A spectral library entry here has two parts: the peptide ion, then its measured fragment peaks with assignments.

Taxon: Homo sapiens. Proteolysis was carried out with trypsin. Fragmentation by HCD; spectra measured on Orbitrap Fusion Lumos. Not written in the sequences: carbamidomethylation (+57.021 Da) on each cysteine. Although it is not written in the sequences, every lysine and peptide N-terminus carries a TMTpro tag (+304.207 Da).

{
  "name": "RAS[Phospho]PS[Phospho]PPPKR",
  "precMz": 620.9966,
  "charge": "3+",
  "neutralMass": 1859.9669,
  "MZ": [110.071, 112.087, 167.082, 175.119, 230.170, 231.161, 233.180, 274.188, 301.191, 305.215, 310.196, 323.225, 375.223, 384.228, 388.288, 393.233, 401.267, 410.770, 419.294, 419.778, 423.271, 433.217, 437.268, 440.788, 441.280, 449.793, 450.317, 450.336, 451.320, 461.316, 472.320, 472.805, 479.300, 498.302, 504.358, 532.353, 532.831, 541.671, 541.836, 546.347, 547.674, 548.336, 549.675, 550.003, 555.678, 557.800, 558.302, 561.682, 566.985, 567.685, 571.834, 571.874, 572.988, 584.351, 588.337, 594.320, 594.342, 601.374, 644.442, 663.363, 731.935, 737.443, 738.443, 741.453, 741.495, 743.459, 743.935, 744.431, 745.937, 746.440, 746.941, 752.446, 752.944, 754.449, 761.451, 761.950, 763.456, 763.959, 766.442, 766.942, 767.447, 769.405, 771.412, 771.914, 772.412, 775.948, 776.953, 780.918, 784.500, 785.459, 801.526, 801.933, 838.547, 865.425, 881.552, 898.579, 977.585, 995.595, 1064.653, 1082.664],
  "int": [0.12, 0.05, 0.04, 0.24, 0.10, 0.04, 0.07, 0.03, 0.18, 0.25, 0.04, 0.07, 0.05, 0.15, 0.13, 0.12, 0.07, 0.06, 0.05, 0.04, 0.03, 0.13, 0.04, 0.04, 0.05, 0.73, 0.04, 0.04, 0.04, 0.09, 0.04, 0.06, 0.04, 0.09, 0.05, 0.05, 0.15, 0.13, 0.06, 0.05, 0.06, 0.05, 0.04, 0.16, 0.66, 0.04, 0.05, 1.00, 0.19, 0.16, 0.10, 0.11, 0.18, 0.16, 0.17, 0.05, 0.10, 0.41, 0.04, 0.05, 0.04, 0.06, 0.11, 0.05, 0.06, 0.05, 0.04, 0.07, 0.04, 0.05, 0.06, 0.12, 0.29, 0.15, 0.12, 0.23, 0.12, 0.16, 0.03, 0.10, 0.34, 0.04, 0.04, 0.05, 0.07, 0.04, 0.04, 0.04, 0.05, 0.24, 0.07, 0.06, 0.03, 0.11, 0.07, 0.40, 0.04, 0.06, 0.09, 0.07],
  "assignment": ["", "immonium R-NH3", "", "y1", "", "b1^2", "", "", "b3-H3PO4^2", "intact tag", "", "", "", "", "", "", "y4^2", "", "", "", "", "b5-H3PO4^2", "", "", "y5-NH3^2", "y5^2", "", "", "", "b1", "", "", "", "", "a2", "b2", "y7-H3PO4^2", "", "", "", "", "", "", "", "", "", "", "", "", "", "", "", "", "", "precursor-H3PO4^3", "", "", "b3-H3PO4", "", "", "", "", "", "", "", "", "", "", "", "", "", "", "", "", "", "", "", "", "", "", "", "", "", "", "", "", "", "", "y4-NH3", "", "y4", "", "", "b5-H3PO4", "y5-NH3", "y5", "", "", "y7-H3PO4", ""]
}
Assignment confidence: very high, 99%

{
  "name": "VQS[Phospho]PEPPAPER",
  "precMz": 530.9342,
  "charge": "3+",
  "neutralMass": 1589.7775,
  "MZ": [110.071, 136.076, 139.087, 141.102, 153.066, 157.097, 158.092, 167.082, 167.118, 169.097, 175.119, 188.648, 195.077, 195.113, 196.108, 198.087, 199.108, 201.111, 209.092, 222.124, 227.103, 230.170, 233.180, 244.129, 245.113, 249.135, 250.119, 266.150, 267.146, 268.129, 269.125, 278.114, 278.675, 285.156, 286.180, 296.124, 301.185, 304.162, 304.230, 305.215, 313.204, 323.225, 327.201, 333.682, 335.714, 341.182, 341.198, 341.700, 349.712, 362.236, 366.178, 373.212, 376.252, 376.288, 379.162, 384.188, 388.288, 391.722, 392.224, 400.235, 401.215, 403.280, 403.299, 404.283, 405.720, 406.173, 407.156, 418.299, 421.309, 451.320, 455.225, 461.305, 462.308, 472.252, 476.279, 481.241, 491.844, 492.246, 509.272, 510.256, 552.278, 569.305, 584.336, 601.363, 606.325, 619.374, 648.346, 649.331, 650.333, 666.357, 698.416, 777.389, 778.391, 796.402, 799.463, 818.476, 827.458, 845.467, 846.470, 925.435],
  "int": [0.03, 0.02, 0.08, 0.07, 0.06, 0.02, 0.03, 0.18, 0.02, 0.09, 0.27, 0.04, 0.02, 0.05, 0.02, 0.02, 0.08, 0.02, 0.02, 0.03, 0.15, 0.06, 0.03, 0.04, 0.02, 0.02, 0.41, 0.07, 0.03, 0.03, 0.02, 0.11, 0.02, 0.22, 0.02, 0.04, 0.07, 0.02, 0.02, 0.27, 0.04, 0.03, 0.49, 0.34, 0.33, 0.05, 0.02, 0.02, 0.11, 0.03, 0.02, 0.02, 0.02, 0.25, 0.02, 0.19, 0.10, 0.02, 0.02, 0.02, 0.29, 0.02, 0.02, 1.00, 0.04, 0.02, 0.03, 0.03, 0.04, 0.12, 0.03, 0.05, 0.11, 0.18, 0.09, 0.03, 0.02, 0.04, 0.04, 0.05, 0.04, 0.88, 0.03, 0.37, 0.05, 0.03, 0.02, 0.05, 0.06, 0.80, 0.05, 0.08, 0.09, 0.02, 0.05, 0.02, 0.12, 0.03, 0.03, 0.03],
  "assignment": ["", "", "", "internal PA-CO", "", "", "y1-NH3", "", "internal PP-CO", "internal PA", "y1", "", "", "internal PP", "", "", "internal PE-CO", "y3^2", "internal PE-H2O", "", "internal PE", "", "", "", "", "", "", "internal PPA", "", "", "", "", "", "y5^2", "", "", "", "y2", "", "intact tag", "", "", "", "y6^2", "", "", "", "", "", "", "", "", "", "a1", "", "y3-NH3", "", "", "", "", "y3", "", "", "b1", "", "", "", "", "", "", "y4-NH3", "", "", "y4", "", "y9-H3PO4^2", "", "internal PEPPA", "", "", "y5-NH3", "y5", "", "b3-H3PO4", "", "", "y6-H2O", "y6-NH3", "", "y6", "b4-H3PO4", "y7-H2O", "", "", "", "", "b5-H3PO4", "", "", "b5"]
}
Assignment confidence: very high, 99%